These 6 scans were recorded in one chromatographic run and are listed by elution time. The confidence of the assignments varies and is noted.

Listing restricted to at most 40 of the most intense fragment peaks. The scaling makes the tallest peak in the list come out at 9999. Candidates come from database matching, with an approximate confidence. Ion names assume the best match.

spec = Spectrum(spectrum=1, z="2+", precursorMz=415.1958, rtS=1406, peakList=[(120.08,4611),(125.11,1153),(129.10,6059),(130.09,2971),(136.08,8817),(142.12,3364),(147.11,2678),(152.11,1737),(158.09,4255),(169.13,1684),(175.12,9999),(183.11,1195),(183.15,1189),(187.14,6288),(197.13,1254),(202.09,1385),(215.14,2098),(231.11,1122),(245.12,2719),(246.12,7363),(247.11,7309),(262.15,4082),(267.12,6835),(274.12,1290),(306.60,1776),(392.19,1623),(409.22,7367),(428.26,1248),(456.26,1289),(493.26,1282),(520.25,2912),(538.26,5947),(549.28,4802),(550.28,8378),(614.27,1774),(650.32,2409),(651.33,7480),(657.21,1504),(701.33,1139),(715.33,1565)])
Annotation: -
Best match: unidentified

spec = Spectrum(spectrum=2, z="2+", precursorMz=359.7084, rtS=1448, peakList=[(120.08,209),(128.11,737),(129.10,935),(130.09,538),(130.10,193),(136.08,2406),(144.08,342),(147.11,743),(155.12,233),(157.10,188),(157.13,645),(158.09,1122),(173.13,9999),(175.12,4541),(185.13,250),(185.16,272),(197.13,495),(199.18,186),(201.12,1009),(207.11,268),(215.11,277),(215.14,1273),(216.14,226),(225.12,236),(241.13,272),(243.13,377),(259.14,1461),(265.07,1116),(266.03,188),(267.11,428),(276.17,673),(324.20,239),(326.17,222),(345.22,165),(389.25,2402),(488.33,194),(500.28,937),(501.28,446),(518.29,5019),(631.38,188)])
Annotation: 129.10: y1-18; 130.09: y1-17; 147.11: y1; 173.13: a2; 201.12: b2; 216.14: y4^2+; 500.28: y5-18; 518.29: y5; 631.38: y6
Best match: SLSNLGK
Assignment confidence: 25%
Alternatives: SISGVQK, 15%; SIVNASK, 15%
The fragments do not clearly separate these candidates.

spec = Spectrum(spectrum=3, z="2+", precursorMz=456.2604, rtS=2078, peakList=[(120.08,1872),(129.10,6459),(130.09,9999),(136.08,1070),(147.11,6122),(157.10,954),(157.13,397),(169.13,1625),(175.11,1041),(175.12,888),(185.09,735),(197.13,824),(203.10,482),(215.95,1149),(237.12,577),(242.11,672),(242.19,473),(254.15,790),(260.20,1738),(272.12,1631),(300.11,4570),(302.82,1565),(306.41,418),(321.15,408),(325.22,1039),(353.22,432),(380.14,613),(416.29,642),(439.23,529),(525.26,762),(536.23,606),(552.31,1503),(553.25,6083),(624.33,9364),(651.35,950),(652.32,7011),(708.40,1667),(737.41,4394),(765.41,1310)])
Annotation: -
Best match: no confident match

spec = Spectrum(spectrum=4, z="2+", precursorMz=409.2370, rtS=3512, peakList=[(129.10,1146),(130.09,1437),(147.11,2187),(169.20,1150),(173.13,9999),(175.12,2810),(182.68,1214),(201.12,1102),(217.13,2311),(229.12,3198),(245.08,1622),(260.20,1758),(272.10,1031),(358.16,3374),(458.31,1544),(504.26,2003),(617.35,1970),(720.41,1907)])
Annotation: 129.10: y1-18; 130.09: y1-17; 147.11: y1; 173.13: a2; 201.12: b2; 229.12: internal-ID; 245.08: internal-DE; 260.20: y2; 358.16: internal-IDE; 504.26: y4; 617.35: y5
Best match: ISIDELK
Assignment confidence: 60%
Alternatives: SLLDELK, 10%

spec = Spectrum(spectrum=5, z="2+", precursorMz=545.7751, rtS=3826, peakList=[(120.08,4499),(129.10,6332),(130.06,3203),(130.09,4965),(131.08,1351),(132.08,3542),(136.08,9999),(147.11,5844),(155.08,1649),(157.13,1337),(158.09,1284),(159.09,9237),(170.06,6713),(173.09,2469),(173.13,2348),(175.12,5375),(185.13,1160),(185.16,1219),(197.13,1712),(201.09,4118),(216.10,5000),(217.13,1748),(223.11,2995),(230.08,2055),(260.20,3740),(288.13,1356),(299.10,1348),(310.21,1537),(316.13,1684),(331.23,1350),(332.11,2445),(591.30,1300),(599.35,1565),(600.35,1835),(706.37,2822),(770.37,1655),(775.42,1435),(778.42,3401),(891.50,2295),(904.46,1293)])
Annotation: 129.10: y1-18; 130.09: y1-17; 147.11: y1; 159.09: immonium W; 260.20: y2; 288.13: a2; 316.13: b2; 332.11: internal-SDE; 591.30: y5; 775.42: y7; 904.46: y8
Best match: WEALSDEIK
Assignment confidence: 90%
Mods: none
Theoretical neutral mass: 1089.5342 Da
Precursor error: +1.3 ppm
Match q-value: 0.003
Residues the ladder does not order: A3-L4, S5-E7

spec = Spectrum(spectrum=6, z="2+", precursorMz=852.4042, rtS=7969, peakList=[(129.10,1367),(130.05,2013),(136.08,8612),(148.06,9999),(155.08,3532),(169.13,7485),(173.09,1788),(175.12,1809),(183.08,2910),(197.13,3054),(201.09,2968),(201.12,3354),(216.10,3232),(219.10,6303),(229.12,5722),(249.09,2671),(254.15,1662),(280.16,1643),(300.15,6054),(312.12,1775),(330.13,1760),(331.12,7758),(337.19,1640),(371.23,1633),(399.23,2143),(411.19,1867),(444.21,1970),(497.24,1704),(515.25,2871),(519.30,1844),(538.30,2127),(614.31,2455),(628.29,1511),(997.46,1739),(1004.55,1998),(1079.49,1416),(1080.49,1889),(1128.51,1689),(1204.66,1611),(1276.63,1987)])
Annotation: -
Best match: unidentified

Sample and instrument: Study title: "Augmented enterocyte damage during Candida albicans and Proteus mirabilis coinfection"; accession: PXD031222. Species listed for the study: Candida albicans and Proteus mirabilis HI4320. Sample conditions: strain: HI4320; medium: KBM cell culture medium; treatment: none (unconditioned medium); time: 5 h. Digestion enzyme: trypsin. Analysis was carried out on Q Exactive HF.